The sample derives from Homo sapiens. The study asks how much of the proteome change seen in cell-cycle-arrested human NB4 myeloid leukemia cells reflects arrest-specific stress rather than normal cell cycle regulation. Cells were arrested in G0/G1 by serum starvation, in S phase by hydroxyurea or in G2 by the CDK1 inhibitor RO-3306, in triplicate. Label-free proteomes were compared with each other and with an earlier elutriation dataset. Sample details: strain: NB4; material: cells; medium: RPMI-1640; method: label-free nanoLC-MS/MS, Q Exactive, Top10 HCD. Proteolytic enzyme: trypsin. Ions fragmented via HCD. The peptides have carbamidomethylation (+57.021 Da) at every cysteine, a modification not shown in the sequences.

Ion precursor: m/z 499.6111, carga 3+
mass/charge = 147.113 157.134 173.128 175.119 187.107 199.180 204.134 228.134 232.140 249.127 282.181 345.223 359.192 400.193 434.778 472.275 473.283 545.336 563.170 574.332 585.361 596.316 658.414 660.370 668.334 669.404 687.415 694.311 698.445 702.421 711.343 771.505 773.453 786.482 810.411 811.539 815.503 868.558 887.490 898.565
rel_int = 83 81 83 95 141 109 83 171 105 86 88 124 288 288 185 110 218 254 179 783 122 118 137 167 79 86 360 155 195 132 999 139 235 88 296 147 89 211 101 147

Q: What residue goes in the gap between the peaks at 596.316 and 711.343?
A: The two peaks differ by 115.027; this matches aspartate (D), residue mass 115.027.

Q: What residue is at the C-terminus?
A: Arginine (R).

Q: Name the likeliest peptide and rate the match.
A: (+43.01)-REAPVDVLTQIGR (confident, 99%)

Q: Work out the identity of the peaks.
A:
- y1, 175.119
- y2, 232.140
- b4²⁺, 249.127
- y3, 345.223
- b3, 400.193
- y4, 473.283
- y5, 574.332
- b5, 596.316
- y6-H2O, 669.404
- y6, 687.415
- b6-NH3, 694.311
- b6, 711.343
- y7, 786.482
- b7, 810.411

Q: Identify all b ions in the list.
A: b3, b4, b5, b6 and b7.